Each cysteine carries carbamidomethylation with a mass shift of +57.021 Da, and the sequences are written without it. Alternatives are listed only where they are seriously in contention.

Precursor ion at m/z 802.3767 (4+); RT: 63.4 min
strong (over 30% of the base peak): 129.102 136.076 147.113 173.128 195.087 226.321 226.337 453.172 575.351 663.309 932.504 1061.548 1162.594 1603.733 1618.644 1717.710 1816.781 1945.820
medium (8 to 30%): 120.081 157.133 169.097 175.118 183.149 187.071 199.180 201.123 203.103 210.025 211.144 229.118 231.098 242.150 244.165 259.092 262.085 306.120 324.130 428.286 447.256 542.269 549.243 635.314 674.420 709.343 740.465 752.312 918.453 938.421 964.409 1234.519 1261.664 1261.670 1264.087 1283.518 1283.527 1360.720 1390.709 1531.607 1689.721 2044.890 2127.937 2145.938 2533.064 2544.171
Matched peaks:
- 147.113: y1
- 447.256: y4
- 575.351: y5
- 674.420: y6
- 932.504: y8
- 1061.548: y9
- 1162.594: y10
- 1261.664: y11
- 1390.709: y12
- 918.453: y16^2+
- 2544.171: y22
- 195.087: b2
- 324.130: b3
- 453.172: b4
- 663.309: b6
- 1234.519: b11
- 1531.607: b13
- 1618.644: b14
- 1717.710: b15
- 1816.781: b16
- 1945.820: b17
- 2044.890: b18
- 2145.938: b19
- 2533.064: b22
- 129.102: y1-H2O
- 1264.087: y22-NH3^2+
- 306.120: b3-H2O
- 964.409: b17-H2O^2+
- 2127.937: b19-H2O
- 635.314: a6
- 1689.721: a15
- 1603.733: precursor^2+
- 173.128: internal VT-CO
- 183.149: internal PL-CO
- 187.071: internal GE
- 201.123: internal VT
- 203.103: internal TE-CO
- 211.144: internal PL
- 229.118: internal VE
- 231.098: internal TE
- 259.092: internal EE
Candidates, best first:
1) HGEEPLPSEEEHCSVVEVTEEEVKNSVK 99%
Modifications: only the fixed ones
Calculated mass: 3205.4721 Da
Precursor error: +1.7 ppm
Explained intensity: 74%
Bond coverage: 18 of 27
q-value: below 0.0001
From protein: Calcium/calmodulin-dependent protein kinase kinase 1 (Camkk1, P97756)
Position in protein: 412-439

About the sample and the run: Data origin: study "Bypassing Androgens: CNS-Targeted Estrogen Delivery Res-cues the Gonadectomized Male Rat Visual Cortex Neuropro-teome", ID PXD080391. Species of origin: Rattus norvegicus. The study asks how androgen deprivation by orchiectomy changes the visual cortex proteome of male Brown Norway rats. It also tests whether brain-targeted estradiol delivery from DHED prodrug eye drops reverses these changes. The discovery comparison is intact (naive) versus orchiectomized rats, n=5 each; a second set compares orchiectomized rats given DHED or vehicle eye drops for 21 days. The protein sample was treated with trypsin for digestion. MS/MS acquired on Orbitrap Exploris 480.